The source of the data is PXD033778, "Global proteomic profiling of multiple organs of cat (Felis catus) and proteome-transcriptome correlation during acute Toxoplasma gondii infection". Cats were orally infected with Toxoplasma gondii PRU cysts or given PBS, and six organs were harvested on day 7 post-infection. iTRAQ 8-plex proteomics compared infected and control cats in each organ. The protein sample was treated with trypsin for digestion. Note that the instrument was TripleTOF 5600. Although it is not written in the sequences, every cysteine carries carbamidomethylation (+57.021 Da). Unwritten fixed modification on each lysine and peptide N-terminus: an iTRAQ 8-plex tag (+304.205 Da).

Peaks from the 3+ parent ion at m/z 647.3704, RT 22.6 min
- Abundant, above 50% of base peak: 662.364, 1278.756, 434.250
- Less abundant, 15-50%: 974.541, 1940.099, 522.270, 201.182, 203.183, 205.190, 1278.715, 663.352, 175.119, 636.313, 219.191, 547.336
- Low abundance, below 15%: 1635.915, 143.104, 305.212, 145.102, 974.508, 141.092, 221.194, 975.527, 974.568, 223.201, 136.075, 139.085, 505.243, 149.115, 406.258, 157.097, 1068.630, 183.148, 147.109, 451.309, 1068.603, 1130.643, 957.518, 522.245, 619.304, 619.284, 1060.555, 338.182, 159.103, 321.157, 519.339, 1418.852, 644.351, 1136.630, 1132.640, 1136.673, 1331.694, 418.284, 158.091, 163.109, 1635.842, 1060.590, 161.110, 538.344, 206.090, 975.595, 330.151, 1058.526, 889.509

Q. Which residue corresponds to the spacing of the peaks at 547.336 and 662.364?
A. The interval measures 115.028 and matches aspartate (D), residue mass 115.027.

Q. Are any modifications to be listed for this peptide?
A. No, nothing to report.

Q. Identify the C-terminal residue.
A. Arginine, R.

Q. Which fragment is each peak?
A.
mz,ion
175.119,y(1) +R
338.182,y(2) +Y
522.270,y(4) +PS
636.313,y(5) +N
1068.603,y(6) +K
1278.756,y(8) +PI
434.250,b(1) +E
547.336,b(2) +L
662.364,b(3) +D
1418.852,b(7)
158.091,y(1)-NH3
321.157,y(2)-NH3
505.243,y(4)-NH3
619.284,y(5)-NH3
644.351,b(3)-H2O
406.258,a(1)
519.339,a(2)
1940.099,precursor
136.075,Imm-Y
305.212,tag ion

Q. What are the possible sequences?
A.
* ELDPIKNPSYR [very strong]

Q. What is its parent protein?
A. Cadherin 17 (CDH17, A0ABI7Z8Y2), residues 226 to 236.

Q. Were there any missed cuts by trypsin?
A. 1, located after K6.

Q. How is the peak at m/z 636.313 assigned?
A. The m/z 636.313 peak is y(5), meaning the last 5 residues (NPSYR), charge 1+.

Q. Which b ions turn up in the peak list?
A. b1, b2, b3 and b7.